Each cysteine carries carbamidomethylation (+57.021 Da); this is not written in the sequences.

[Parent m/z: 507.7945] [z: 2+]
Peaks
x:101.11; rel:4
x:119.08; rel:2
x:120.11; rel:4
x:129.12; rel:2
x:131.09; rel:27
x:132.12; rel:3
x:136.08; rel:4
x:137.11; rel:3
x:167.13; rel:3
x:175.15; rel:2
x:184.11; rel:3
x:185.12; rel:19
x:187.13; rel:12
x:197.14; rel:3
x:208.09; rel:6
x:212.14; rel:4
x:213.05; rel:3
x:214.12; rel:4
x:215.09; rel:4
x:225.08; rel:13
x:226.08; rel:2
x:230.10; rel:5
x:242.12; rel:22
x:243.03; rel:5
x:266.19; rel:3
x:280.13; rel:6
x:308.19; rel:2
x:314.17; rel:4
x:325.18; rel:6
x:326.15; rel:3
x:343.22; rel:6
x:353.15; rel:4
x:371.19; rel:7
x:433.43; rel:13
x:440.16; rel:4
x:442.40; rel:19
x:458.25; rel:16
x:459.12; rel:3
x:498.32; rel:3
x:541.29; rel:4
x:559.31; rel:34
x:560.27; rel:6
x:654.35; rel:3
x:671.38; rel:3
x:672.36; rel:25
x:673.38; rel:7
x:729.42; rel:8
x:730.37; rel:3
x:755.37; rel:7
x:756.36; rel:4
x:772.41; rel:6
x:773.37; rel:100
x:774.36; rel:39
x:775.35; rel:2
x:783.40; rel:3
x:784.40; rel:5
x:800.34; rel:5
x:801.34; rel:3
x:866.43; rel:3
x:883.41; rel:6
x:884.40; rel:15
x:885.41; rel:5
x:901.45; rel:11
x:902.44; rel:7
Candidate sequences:
#1 IQTLTSSVR(+10.01) | 99%
Mass error: -0.0 ppm | Explained intensity: 70% | Backbone bonds with an ion: 7 of 8 | Organism: Homo sapiens | Neutral mass: 1013.574 Da | Order not shown by the fragments: S7-V8
Explained peaks:
y(7): 773.37
y(7) iso1: 774.36
y(5): 559.31
y(6): 672.36
b(2): 242.12
y(8)-18^2: 442.40
y(1): 185.12
y(4): 458.25
y(8)-17: 884.40
b(2)-17: 225.08
y(8): 901.45
y(6) iso1: 673.38
y(8) iso1: 902.44
y(7)-18: 755.37
y(3): 371.19
b(3)-18: 325.18
y(8)-18: 883.41
y(5) iso1: 560.27
y(5)^2: 280.13
b(3): 343.22
y(8)-17 iso1: 885.41
y(4)-18: 440.16
y(5)-18: 541.29
y(3)-18: 353.15
a(2): 214.12
y(2)-18: 266.19
y(1)-18: 167.13
y(4) iso1: 459.12
y(6)-18: 654.35

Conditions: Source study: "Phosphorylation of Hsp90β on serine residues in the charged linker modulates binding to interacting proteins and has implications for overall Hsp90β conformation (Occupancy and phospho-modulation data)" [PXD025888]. Biological source: Homo sapiens. Instrument for these spectra: Orbitrap Fusion. Fragment tolerance: 0.5 m/z.